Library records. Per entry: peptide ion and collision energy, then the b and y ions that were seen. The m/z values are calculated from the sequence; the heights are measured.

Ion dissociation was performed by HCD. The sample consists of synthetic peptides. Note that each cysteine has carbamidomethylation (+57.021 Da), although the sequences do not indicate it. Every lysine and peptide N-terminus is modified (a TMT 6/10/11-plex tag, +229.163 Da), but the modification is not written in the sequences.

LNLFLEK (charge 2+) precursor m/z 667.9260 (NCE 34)
343.25   850 <b1>
376.28   940 <y1>
457.30   640 <b2>
505.32   470 <y2>
570.38   600 <b3>
618.40   570 <y3>
717.45   620 <b4>
765.47   700 <y4>
830.53   340 <b5>
878.55   330 <y5>
959.58   550 <b6>
992.60   1000 <y6>

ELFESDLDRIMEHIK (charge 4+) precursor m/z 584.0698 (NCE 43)
313.71   70 <y3^2>
359.21   570 <b1>
376.28   1000 <y1>
472.30   610 <b2>
489.36   620 <y2>
578.35   50 <y7^2>
619.37   310 <b3>
626.42   90 <y3>
635.86   20 <y8^2>
667.84   240 <b9^2>
692.40   60 <y9^2>
724.39   60 <b10^2>
748.41   160 <b4>
749.92   20 <y10^2>
755.46   30 <y4>
789.91   90 <b11^2>
793.43   40 <y11^2>
835.44   40 <b5>
854.43   170 <b12^2>
857.95   20 <y12^2>
886.50   40 <y5>
922.96   20 <b13^2>
931.49   20 <y13^2>
950.47   220 <b6>
999.59   20 <y6>
1063.55   30 <b7>
1178.58   70 <b8>

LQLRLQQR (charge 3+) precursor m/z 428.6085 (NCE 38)
175.12   740 <y1>
272.66   20 <y4^2>
303.18   270 <y2>
343.25   630 <b1>
350.71   40 <y5^2>
370.75   590 <b4^2>
407.26   100 <y6^2>
427.29   130 <b5^2>
431.24   480 <y3>
471.31   1000 <b2>
491.32   380 <b6^2>
544.32   710 <y4>
555.35   280 <b7^2>
584.40   240 <b3>
981.64   20 <b6>

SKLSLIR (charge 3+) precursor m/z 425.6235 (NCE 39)
175.12   720 <y1>
288.20   40 <y2>
301.21   10 <y5^2>
317.20   40 <b1>
337.73   100 <b2^2>
394.28   150 <b3^2>
401.29   40 <y3>
437.79   1000 <b4^2>
479.83   110 <y6^2>
488.32   90 <y4>
494.33   540 <b5^2>
550.88   210 <b6^2>
601.40   70 <y5>
787.54   10 <b3>
874.58   20 <b4>
987.66   10 <b5>

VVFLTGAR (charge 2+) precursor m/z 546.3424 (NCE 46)
175.12   940 <y1>
246.16   80 <y2>
303.18   140 <y3>
329.24   780 <b1>
404.23   130 <y4>
428.31   930 <b2>
517.31   100 <y5>
575.38   1000 <b3>
664.38   140 <y6>
688.46   210 <b4>
763.45   160 <y7>
789.51   60 <b5>
846.53   40 <b6>

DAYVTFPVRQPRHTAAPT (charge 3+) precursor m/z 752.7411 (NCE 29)
217.12   60 <y2>
345.20   20 <b1>
579.30   20 <b3>
639.86   20 <b9^2>
678.37   20 <b4>
703.89   10 <b10^2>
752.41   200 <b11^2>
753.40   1000 <y7>
779.41   20 <b5>
830.46   10 <b12^2>
850.45   10 <y8>
926.48   10 <b6>
956.51   30 <y17^2>

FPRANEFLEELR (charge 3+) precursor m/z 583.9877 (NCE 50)
175.12   1000 <y1>
288.20   720 <y2>
315.70   80 <b3^2>
377.24   880 <b1>
408.24   80 <b5^2>
417.25   160 <y3>
472.76   370 <b6^2>
546.29   250 <y4>
602.84   40 <b8^2>
630.39   10 <b3>
659.37   150 <y5>
667.36   20 <b9^2>
687.36   70 <y11^2>
701.43   10 <b4>
806.44   90 <y6>
935.48   60 <y7>
944.52   70 <b6>
1049.53   50 <y8>
1091.58   30 <b7>
1120.56   60 <y9>